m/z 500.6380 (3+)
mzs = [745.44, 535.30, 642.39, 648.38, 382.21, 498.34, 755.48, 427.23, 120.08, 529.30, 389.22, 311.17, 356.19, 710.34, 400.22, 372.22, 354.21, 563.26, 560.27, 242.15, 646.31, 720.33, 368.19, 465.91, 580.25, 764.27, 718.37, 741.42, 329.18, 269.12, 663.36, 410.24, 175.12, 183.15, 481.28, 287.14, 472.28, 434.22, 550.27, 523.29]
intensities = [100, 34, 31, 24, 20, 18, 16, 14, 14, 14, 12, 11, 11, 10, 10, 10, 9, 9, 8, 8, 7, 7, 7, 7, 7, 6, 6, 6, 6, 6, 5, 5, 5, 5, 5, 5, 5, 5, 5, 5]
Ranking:
#1 KAITDLLPLFVNR 99%
Mods: none
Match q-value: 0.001
Species: Toxoplasma gondii
Peak identities:
m/z 120.08: imm. F
m/z 175.12: y1
m/z 529.30: b5
m/z 535.30: y4
m/z 642.39: b6
m/z 648.38: y5
m/z 745.44: y6
m/z 755.48: b7

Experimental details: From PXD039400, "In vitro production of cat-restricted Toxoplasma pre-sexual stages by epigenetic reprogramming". Organisms in this study: Homo sapiens and Toxoplasma gondii RH. Experimental condition: strain: RH AP2XII-1 mAID / AP2XI-2 mAID; material: infected human foreskin fibroblast cells; genotype: AP2XII-1 and AP2XI-2 conditional double knockdown (auxin-inducible degron); treatment: indole-3-acetic acid (AP2 depletion); time: 48 h; medium: DMEM with 10% fetal bovine serum. Protein cleavage by trypsin. Analysis was carried out on Q Exactive HF.